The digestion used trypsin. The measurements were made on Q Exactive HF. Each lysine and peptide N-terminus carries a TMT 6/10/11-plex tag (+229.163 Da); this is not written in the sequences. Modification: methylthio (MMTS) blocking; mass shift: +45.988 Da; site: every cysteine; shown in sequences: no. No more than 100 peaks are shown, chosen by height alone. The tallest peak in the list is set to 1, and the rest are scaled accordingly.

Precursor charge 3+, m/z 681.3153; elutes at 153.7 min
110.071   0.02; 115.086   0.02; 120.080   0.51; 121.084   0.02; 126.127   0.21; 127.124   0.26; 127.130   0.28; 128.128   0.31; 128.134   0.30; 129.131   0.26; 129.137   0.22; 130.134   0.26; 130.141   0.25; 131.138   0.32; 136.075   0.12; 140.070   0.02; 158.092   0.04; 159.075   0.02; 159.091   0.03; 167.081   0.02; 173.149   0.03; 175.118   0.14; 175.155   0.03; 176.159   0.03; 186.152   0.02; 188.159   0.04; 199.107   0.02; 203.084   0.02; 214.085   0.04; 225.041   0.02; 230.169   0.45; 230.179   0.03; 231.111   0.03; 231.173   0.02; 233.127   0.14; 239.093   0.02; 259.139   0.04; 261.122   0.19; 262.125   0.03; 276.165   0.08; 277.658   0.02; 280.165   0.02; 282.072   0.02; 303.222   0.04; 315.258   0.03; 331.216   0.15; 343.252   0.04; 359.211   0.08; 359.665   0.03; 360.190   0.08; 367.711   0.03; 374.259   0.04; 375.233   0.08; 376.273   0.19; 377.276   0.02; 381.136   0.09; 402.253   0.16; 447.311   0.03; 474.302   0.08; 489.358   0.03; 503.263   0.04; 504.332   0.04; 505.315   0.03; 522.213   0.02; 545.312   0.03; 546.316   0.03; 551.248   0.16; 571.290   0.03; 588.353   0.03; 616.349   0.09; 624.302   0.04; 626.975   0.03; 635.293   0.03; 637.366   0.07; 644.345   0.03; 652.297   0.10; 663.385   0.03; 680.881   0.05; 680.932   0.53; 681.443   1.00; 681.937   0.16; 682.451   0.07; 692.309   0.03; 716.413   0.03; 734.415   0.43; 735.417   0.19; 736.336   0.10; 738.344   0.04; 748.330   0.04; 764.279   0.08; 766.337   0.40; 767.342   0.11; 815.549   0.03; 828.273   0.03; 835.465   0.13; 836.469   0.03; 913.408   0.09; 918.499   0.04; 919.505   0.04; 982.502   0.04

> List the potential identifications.
TACTNFM[Oxidation]M[Oxidation]TPYVVTR
Match confidence: near certain

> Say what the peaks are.
y_1 175.118
y_2 276.165
y_3 375.233
y_4 474.302
y_5 637.366
y_6 734.415
y_6++ 367.711
y_7 835.465
y_8 982.502
b_1 331.216
b_2 402.253
b_3 551.248
b_4 652.297
b_5 766.337
b_6 913.408
y_1-NH3 158.092
y_2-NH3 259.139
y_8-CH4SO 918.499
b_5-H2O 748.330
a_1 303.222
a_2 374.259
a_4 624.302
a_5 738.344
TP internal 199.107
PY-CO internal 233.127
PY internal 261.122
PYV internal 360.190
imm. F 120.080
imm. Y 136.075
intact tag 230.169
tag reporter 126.127
tag reporter 127.124
tag reporter 127.130
tag reporter 128.128
tag reporter 128.134
tag reporter 129.131
tag reporter 129.137
tag reporter 130.134
tag reporter 130.141
tag reporter 131.138
imm. F 13C 121.084
intact tag 13C 231.173
PY internal 13C 262.125
y_6 13C 735.417
b_5 13C 767.342
y_7 13C 836.469
y_8-CH4SO 13C 919.505

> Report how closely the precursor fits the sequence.
The theoretical value, m/z 681.3187, yields a relative error of -5.1 ppm.

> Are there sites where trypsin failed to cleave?
Missed cleavages: none.

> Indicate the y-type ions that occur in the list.
y1, y2, y3, y4, y5, y6, y7 and y8.

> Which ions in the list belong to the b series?
b1, b2, b3, b4, b5 and b6.